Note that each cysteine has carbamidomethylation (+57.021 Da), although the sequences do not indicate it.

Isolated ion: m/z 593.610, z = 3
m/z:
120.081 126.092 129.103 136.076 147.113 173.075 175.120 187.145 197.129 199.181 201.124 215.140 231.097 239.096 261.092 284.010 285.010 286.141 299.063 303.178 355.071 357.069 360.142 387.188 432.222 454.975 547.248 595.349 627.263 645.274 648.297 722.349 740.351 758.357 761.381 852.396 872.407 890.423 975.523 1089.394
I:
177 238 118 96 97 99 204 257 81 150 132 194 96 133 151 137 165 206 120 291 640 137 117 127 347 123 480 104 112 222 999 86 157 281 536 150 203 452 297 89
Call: [+42.0106]-DKTEELMELTDEQR (99%)
Modifications: acetylation on the N-terminus
Chemical formula: C72H119N19O31S
Calculated monoisotopic mass: 1777.8040 Da
Protein's organism: Homo sapiens
Explained peaks: 175.120 y1, 187.145 int LT-CO, 197.129 int LT-H2O, 215.140 int LT, 231.097 int TE, 261.092 int ME, 286.141 b2, 303.178 y2, 360.142 int TEE, 387.188 b3, 432.222 y3, 547.248 y4, 627.263 b5-H2O, 645.274 b5, 648.297 y5, 740.351 b6-H2O, 758.357 b6, 761.381 y6, 872.407 y7-H2O, 890.423 y7

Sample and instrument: Organism: Homo sapiens. The protein sample was treated with trypsin for digestion. Fragmentation mode: HCD.